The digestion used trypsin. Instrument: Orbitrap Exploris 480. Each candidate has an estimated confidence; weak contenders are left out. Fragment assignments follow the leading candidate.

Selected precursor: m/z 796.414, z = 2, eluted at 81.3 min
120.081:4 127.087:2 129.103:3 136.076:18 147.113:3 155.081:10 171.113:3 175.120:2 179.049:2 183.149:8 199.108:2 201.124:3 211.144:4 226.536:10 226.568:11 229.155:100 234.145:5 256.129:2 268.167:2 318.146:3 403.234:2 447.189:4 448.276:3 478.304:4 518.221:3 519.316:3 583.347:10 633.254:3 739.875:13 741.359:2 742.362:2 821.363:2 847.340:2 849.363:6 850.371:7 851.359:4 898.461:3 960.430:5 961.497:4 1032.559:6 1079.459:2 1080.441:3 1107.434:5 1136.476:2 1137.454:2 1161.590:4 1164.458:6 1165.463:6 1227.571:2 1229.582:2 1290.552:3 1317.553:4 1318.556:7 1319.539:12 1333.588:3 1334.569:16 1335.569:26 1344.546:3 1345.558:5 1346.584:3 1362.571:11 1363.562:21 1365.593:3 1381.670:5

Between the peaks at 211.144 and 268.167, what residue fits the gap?
That is a gap of 57.023, so it matches glycine (G) (residue mass 57.021).

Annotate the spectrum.
mz,ion
147.11,y1 +K
234.15,y2 +S
448.28,y4 +TL
519.32,y5 +A
1032.56,y10
1161.59,y11 +E
1381.67,y13 +GY
739.88,y14^2 +P
211.14,b2 +IP
268.17,b3 +G
960.43,b9
129.10,y1-H2O
1227.57,b12-H2O
183.15,a2
136.08,imm(Y)

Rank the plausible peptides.
IPGYEADDVIATLSK
ID confidence: high